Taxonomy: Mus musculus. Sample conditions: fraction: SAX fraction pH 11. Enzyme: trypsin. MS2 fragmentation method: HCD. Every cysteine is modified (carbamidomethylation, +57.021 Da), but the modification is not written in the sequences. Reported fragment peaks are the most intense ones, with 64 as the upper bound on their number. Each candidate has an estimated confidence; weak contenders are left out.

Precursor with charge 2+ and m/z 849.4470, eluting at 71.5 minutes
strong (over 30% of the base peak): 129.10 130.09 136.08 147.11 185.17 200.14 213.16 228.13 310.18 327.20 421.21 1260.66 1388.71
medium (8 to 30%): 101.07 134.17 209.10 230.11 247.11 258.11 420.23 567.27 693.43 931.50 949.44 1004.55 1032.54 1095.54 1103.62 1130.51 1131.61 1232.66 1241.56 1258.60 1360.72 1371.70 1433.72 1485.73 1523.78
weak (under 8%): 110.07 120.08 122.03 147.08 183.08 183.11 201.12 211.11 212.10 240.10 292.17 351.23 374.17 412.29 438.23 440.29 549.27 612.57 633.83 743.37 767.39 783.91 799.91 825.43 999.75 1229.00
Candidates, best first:
- VLNIYGRDTVEQYK (prob. 99%)
Molecular formula: C76H120N20O24
Calculated mass: 1696.8784 Da
Mass error: +0.6 ppm
Cleavages seen: 11 of 13
Protein: Unconventional myosin-Id (Myo1d, Q5SYD0)
Residues: 54-67
Taxon: Mus musculus
Fragment ions:
ion	m/z
y1 +K	147.11
y2 +Y	310.18
y3 +Q	438.23
y4 +E	567.27
y6 +TV	767.39
y9 +GRD	1095.54
y10 +Y	1258.60
y11 +I	1371.70
y12 +N	1485.73
y12(2+)	743.37
y13(2+) +L	799.91
b2 +VL	213.16
b3 +N	327.20
b4 +I	440.29
b8	931.50
b9 +T	1032.54
b10 +V	1131.61
b11 +E	1260.66
b12 +Q	1388.71
y1-18	129.10
y1-17	130.09
y2-18	292.17
y3-18	420.23
y3-17	421.21
y4-18	549.27
a2	185.17
a4	412.29
a9	1004.55
a10	1103.62
a11	1232.66
a12	1360.72
int TV-18	183.11
int LN-28	200.14
int TV	201.12
int LN	228.13
int EQ-28	230.11
int EQ-18	240.10
int EQ	258.11
imm. Q	101.07
imm. Y	136.08